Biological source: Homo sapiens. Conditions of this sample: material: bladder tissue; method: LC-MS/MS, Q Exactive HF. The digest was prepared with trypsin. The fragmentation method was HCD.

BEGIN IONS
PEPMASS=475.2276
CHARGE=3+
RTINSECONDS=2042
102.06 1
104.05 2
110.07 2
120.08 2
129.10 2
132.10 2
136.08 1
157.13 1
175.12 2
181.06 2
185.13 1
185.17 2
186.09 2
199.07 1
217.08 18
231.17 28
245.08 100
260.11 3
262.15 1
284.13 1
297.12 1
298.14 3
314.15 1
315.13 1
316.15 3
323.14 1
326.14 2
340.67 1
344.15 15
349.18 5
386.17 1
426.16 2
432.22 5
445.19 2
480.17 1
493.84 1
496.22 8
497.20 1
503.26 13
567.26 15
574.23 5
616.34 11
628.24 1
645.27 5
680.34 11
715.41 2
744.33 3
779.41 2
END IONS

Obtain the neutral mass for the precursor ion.
1422.661 Da, found by subtracting 1.00728 from the m/z and multiplying the difference by 3.

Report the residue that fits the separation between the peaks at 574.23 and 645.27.
The match is alanine (A): gap 71.04, residue mass 71.04.

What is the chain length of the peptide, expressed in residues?
13 residues in total.

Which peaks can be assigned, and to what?
102.06: imm(E), 104.05: imm(M), 175.12: y_1, 260.11: b_2, 262.15: y_2, 284.13: y_5^2, 297.12: int. GQE-18, 314.15: int. QGQ, 315.13: int. GQE, 340.67: y_6^2, 349.18: y_3, 386.17: int. GQEA, 432.22: y_4-64, 445.19: b_4, 496.22: y_4, 503.26: y_5-64, 567.26: y_5, 574.23: b_5, 616.34: y_6-64, 628.24: b_6-17, 645.27: b_6, 680.34: y_6, 715.41: y_7-64, 744.33: b_7, 779.41: y_7

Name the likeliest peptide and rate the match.
MQGQEAVLAM[+15.9949]SSR
Confidence in the match: 99%

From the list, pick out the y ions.
y1, y2, y3, y4, y5, y6 and y7.